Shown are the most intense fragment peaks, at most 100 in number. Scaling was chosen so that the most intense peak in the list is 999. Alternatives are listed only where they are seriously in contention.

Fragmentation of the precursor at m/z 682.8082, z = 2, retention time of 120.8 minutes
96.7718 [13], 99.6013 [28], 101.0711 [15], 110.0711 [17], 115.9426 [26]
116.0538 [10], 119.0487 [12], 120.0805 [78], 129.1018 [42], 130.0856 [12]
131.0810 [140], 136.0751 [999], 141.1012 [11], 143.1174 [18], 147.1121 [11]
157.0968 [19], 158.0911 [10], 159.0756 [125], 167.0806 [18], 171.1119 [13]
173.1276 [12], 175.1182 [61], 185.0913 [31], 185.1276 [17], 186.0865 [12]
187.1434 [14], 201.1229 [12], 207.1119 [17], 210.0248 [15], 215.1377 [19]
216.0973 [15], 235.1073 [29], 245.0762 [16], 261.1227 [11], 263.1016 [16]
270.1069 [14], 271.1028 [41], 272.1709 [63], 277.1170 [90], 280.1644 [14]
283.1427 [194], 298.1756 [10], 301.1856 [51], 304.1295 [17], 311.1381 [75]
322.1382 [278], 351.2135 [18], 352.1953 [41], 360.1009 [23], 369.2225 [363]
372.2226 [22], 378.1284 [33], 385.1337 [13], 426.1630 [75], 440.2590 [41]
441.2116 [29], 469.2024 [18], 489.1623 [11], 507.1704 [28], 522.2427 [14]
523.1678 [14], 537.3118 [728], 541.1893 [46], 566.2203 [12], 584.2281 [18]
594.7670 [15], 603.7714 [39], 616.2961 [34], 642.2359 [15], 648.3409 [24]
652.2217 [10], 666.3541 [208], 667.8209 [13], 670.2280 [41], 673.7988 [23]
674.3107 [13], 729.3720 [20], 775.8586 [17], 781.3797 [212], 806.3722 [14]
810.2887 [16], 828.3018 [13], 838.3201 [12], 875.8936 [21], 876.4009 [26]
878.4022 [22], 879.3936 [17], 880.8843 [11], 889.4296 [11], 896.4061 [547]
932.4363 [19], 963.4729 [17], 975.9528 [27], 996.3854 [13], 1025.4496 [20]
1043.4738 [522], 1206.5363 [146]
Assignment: SAYFDDEPAPPR (99%)
Explained intensity: 84% | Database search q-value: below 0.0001 | Observed mass: 1363.602 Da
Fragment assignments: {"120.0805": "Imm-F", "131.0810": "a2", "136.0751": "Imm-Y", "158.0911": "y1-NH3", "159.0756": "b2", "175.1182": "y1", "207.1119": "internal-AY-CO", "235.1073": "internal-AY", "245.0762": "internal-DE", "263.1016": "internal-FD", "272.1709": "y2", "283.1427": "internal-YF-CO", "304.1295": "b3-H2O", "311.1381": "internal-YF", "322.1382": "b3", "351.2135": "y3-H2O", "352.1953": "y3-NH3", "360.1009": "internal-DDE", "369.2225": "y3", "378.1284": "internal-FDD", "426.1630": "internal-YFD", "440.2590": "y4", "441.2116": "a4", "469.2024": "b4", "507.1704": "internal-FDDE", "522.2427": "y9++", "537.3118": "y5", "541.1893": "internal-YFDD", "566.2203": "b5-H2O", "584.2281": "b5", "594.7670": "y10-H2O++", "603.7714": "y10++", "648.3409": "y6-H2O", "666.3541": "y6", "673.7988": "p-H2O++", "781.3797": "y7", "810.2887": "b7-H2O", "828.3018": "b7", "878.4022": "y8-H2O", "896.4061": "y8", "996.3854": "b9", "1043.4738": "y9", "1206.5363": "y10"}

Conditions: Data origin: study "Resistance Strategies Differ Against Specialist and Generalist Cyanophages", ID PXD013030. Conditions of this sample: organism: Synechococcus; treatment: cyanophage infection. The proteins had been digested by trypsin. Measured on Q Exactive (HCD).